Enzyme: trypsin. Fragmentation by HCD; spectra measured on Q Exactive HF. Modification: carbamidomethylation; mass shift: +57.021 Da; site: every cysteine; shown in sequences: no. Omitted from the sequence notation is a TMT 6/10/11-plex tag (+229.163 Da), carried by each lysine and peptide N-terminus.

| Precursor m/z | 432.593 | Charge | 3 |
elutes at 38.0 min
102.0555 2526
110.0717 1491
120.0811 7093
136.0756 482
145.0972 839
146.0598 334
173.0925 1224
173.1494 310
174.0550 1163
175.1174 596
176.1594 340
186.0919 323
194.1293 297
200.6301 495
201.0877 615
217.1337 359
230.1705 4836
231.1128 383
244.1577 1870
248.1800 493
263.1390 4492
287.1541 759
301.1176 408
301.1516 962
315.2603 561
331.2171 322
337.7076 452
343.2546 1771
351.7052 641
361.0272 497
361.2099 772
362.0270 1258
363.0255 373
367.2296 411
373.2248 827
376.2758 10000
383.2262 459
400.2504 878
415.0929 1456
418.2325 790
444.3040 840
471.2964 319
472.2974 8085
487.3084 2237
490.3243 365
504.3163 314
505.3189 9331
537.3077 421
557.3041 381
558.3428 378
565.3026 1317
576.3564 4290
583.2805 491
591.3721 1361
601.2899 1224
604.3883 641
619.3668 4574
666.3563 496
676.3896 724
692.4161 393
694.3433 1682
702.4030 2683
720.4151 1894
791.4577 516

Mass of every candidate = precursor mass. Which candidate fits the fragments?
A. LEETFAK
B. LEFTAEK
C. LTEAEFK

Selected: B, LEFTAEK.

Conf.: confident
Annotated peaks:
  376.2758 y1
  505.3189 y2
  472.2974 b2
  120.0811 Imm-F
  230.1705 whole tag
  619.3668 b3
  576.3564 y3
  702.4030 b4-H2O
  102.0555 Imm-E
  487.3084 y2-H2O
  720.4151 b4
  244.1577 y2-H2O²⁺
  343.2546 b1
  591.3721 a3
  173.0925 int TA
  444.3040 a2
  145.0972 int TA-CO
  201.0877 int AE
  315.2603 a1
  791.4577 b5
  692.4161 a4
  558.3428 y3-H2O